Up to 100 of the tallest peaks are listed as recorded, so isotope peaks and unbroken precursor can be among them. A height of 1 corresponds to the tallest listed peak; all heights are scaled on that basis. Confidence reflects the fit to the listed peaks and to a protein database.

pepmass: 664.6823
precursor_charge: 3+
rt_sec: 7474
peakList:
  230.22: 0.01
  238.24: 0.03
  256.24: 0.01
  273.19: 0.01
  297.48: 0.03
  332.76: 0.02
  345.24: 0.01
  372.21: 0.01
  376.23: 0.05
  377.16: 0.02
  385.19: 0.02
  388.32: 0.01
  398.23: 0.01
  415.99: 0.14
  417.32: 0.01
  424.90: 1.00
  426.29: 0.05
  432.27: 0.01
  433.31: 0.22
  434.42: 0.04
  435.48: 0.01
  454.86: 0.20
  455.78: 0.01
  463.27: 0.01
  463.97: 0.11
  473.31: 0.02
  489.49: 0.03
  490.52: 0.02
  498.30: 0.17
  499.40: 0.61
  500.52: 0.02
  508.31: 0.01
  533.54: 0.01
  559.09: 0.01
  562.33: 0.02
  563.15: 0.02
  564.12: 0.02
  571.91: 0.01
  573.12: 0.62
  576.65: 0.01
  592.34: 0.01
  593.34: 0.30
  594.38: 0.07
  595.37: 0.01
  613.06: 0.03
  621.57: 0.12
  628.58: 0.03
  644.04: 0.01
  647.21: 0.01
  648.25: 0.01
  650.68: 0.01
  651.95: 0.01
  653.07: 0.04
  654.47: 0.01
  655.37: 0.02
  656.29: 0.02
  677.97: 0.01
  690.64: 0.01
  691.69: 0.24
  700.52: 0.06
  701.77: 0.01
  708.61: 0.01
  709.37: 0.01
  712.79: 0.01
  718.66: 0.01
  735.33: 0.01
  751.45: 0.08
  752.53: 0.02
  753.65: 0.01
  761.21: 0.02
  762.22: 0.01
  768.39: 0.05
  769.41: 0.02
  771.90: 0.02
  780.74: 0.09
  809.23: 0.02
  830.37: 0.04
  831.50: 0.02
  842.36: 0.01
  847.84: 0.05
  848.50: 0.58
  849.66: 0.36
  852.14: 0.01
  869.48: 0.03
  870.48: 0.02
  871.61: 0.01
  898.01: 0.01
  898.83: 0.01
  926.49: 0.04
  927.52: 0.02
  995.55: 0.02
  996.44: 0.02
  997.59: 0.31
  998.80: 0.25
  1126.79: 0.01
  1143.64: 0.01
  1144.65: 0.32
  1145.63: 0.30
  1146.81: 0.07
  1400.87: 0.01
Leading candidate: [+229.1629]-DYFLTGAFPSAC[+57.0215]GK[+229.1629]
How sure: near certain
Modifications: a TMT 6/10/11-plex tag on the N-terminus, carbamidomethylation on C12 and a TMT 6/10/11-plex tag on K14
Chemical formula: C86[13C]8H140N18[15N]2O25S
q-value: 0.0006
Measured neutral mass: 1991.025 Da
Stretches of unproven order: D1-F3, S10-A11, G13-K14
Assigned peaks: y6-H2O++ at 415.99 | y6++ at 424.90 | y2 at 433.31 | y2 13C at 434.42 | b6-H2O++ at 454.86 | b6++ at 463.97 | y7++ at 498.30 | b7++ at 499.40 | b8++ at 573.12 | y3 at 593.34 | y3 13C at 594.38 | b9++ at 621.57 | b3 at 655.37 | b11-H2O++ at 691.69 | b11++ at 700.52 | y5 at 751.45 | y5 13C at 752.53 | b4 at 768.39 | b4 13C at 769.41 | b12++ at 780.74 | y6-H2O at 830.37 | y6-H2O 13C at 831.50 | y6 at 848.50 | y6 13C at 849.66 | b5 at 869.48 | b5 13C at 870.48 | b6 at 926.49 | b6 13C at 927.52 | y7 at 995.55 | y7 13C at 996.44 | b7 at 997.59 | b8 at 1144.65

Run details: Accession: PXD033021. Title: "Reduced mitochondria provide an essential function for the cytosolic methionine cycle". Sample: Paratrimastix pyriformis. Conditions of this sample: material: cells; tmt channels: differential centrifugation subcellular fractions (LOPIT). The sample was digested using trypsin. Which instrument and fragmentation? Orbitrap Fusion and CID. MS2 resolution: low (0.5 m/z tolerance).